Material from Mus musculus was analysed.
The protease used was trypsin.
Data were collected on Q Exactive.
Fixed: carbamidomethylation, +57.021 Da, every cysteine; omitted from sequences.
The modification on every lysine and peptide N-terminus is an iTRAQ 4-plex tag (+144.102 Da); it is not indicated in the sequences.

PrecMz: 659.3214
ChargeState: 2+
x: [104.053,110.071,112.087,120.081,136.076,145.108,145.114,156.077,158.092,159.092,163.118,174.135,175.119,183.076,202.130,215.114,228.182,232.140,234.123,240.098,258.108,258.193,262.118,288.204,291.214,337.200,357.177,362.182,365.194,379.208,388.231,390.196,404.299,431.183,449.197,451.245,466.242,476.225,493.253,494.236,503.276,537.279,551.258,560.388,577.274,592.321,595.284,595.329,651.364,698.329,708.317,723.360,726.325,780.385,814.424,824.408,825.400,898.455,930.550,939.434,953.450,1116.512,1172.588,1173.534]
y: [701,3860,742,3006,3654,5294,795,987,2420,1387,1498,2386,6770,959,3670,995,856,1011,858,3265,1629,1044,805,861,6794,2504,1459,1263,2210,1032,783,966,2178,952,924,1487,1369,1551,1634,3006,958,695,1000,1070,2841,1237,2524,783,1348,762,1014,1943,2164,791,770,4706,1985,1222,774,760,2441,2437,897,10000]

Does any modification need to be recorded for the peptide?
Modifications to report: none.

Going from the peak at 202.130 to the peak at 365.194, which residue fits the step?
It works out to 163.064, which fits tyrosine (Y) (residue mass 163.063).

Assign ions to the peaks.
104.053 Imm-M | 112.087 Imm-R-NH3 | 120.081 Imm-F | 136.076 Imm-Y | 145.108 tag ion | 158.092 y1-NH3 | 174.135 a1 | 175.119 y1 | 202.130 b1 | 215.114 y2-NH3 | 232.140 y2 | 234.123 NF-CO internal | 262.118 NF internal | 337.200 a2 | 362.182 y6^2 | 365.194 b2 | 379.208 y3 | 466.242 a3 | 476.225 b3-H2O | 493.253 y4 | 494.236 b3 | 577.274 b4-H2O | 592.321 y5 | 595.284 b4 | 698.329 a5 | 708.317 b5-H2O | 723.360 y6 | 726.325 b5 | 824.408 y7 | 825.400 b6 | 939.434 b7 | 953.450 y8 | 1116.512 y9

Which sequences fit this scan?
GYETMVNFGR 0.99